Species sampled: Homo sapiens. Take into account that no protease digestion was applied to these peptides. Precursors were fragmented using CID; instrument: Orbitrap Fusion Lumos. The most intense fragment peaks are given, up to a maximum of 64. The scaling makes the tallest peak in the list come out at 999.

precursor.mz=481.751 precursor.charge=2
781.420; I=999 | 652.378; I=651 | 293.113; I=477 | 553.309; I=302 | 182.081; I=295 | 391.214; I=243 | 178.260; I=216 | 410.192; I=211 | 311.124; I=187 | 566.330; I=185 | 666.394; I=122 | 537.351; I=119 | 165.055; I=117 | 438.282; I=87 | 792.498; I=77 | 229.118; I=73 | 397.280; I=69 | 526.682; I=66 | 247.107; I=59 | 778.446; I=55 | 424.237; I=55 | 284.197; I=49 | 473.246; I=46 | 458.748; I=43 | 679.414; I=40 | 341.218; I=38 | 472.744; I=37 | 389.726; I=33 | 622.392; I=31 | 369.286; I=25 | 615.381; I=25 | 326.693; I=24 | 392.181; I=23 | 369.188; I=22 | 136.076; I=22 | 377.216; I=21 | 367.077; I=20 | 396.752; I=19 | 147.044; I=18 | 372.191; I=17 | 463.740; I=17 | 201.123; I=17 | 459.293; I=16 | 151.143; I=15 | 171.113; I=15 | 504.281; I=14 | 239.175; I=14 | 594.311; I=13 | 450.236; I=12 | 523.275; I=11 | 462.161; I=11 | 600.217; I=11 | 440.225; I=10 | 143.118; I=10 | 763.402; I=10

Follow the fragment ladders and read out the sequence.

Given a precursor m/z of 481.751 and a charge of 2+, the neutral mass equals 961.487 Da.

y series read C-terminus first; origin at water plus a proton (19.018):
y1 182.081: +163.063 = Y
y2 311.124: +129.043 = E
y3 410.192: +99.068 = V
y4 523.275: +113.083 = L/I
y5 594.311: +71.036 = A
Gap from the last y ion to MH+: 368.18 = an unresolved gap

b series read N-terminus first; origin at a proton (1.007):
b? 369.188: +368.181 = an unresolved gap
b? 440.225: +71.037 = A
b? 553.309: +113.084 = L/I
b? 652.378: +99.069 = V
b? 781.420: +129.042 = E
Beyond the last b ion, up to the whole peptide (MH+, less water): 163.06 = Y

Putting the steps together: {368.181}ALVEY. This is not a full sequence. Any L could be I.

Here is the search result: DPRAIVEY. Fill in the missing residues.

The gap of 368.181 is DPR, calculated 368.181.
The peptide's calculated mass is 961.487 Da.

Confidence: high, 99%
Fragment assignments: Y immonium 136.076, y1 182.081, internal-VE-28 201.123, internal-VE 229.118, internal-AIV 284.197, y2-18 293.113, y2 311.124, b6^2+ 326.693, b3 369.188, b7^2+ 391.214, y3-18 392.181, y3 410.192, y7^2+ 424.237, internal-PRAI 438.282, b4 440.225, parent-18^2+ 472.744, y4 523.275, internal-PRAIV 537.351, b5 553.309, y5 594.311, b6 652.378, internal-PRAIVE 666.394, b7-18 763.402, b7 781.420